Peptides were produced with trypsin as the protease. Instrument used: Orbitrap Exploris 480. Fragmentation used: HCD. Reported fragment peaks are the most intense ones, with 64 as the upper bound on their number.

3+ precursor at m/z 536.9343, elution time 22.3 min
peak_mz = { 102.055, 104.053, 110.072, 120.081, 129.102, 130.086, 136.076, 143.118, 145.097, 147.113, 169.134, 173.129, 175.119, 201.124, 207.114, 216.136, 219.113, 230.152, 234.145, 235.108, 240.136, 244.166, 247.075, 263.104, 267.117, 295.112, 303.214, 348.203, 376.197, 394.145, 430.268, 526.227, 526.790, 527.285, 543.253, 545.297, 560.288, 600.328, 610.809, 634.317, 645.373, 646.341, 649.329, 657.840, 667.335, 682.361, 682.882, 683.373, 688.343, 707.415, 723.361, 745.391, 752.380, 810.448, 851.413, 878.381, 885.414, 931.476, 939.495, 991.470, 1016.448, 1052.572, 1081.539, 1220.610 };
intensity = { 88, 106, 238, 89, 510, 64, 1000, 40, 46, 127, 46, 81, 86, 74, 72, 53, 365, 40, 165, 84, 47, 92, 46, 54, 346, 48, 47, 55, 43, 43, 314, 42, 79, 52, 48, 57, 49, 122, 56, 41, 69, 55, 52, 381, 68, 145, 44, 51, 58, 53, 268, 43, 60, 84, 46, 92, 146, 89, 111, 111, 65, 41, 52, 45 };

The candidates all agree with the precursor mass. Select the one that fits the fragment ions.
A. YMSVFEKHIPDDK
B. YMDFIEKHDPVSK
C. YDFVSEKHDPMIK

Result: B, YMDFIEKHDPVSK. Matched b and y ions stand at 5 for A, 13 for B and 2 for C.

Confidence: 0.99
Fragment assignments:
* 147.113 = y(1)+
* 234.145 = y(2)+
* 430.268 = y(4)+
* 545.297 = y(5)+
* 682.361 = y(6)+
* 810.448 = y(7)+
* 939.495 = y(8)+
* 1052.572 = y(9)+
* 526.790 = y(9)++
* 600.328 = y(10)++
* 657.840 = y(11)++
* 723.361 = y(12)++
* 295.112 = b(2)+
* 129.102 = y(1)-H2O+
* 130.086 = y(1)-NH3+
* 216.136 = y(2)-H2O+
* 527.285 = y(5)-H2O+
* 649.329 = y(11)-NH3++
* 267.117 = a(2)+
* 235.108 = int DF-CO
* 247.075 = int MD
* 263.104 = int DF
* 394.145 = int MDF
* 102.055 = imm. E
* 104.053 = imm. M
* 110.072 = imm. H
* 120.081 = imm. F
* 136.076 = imm. Y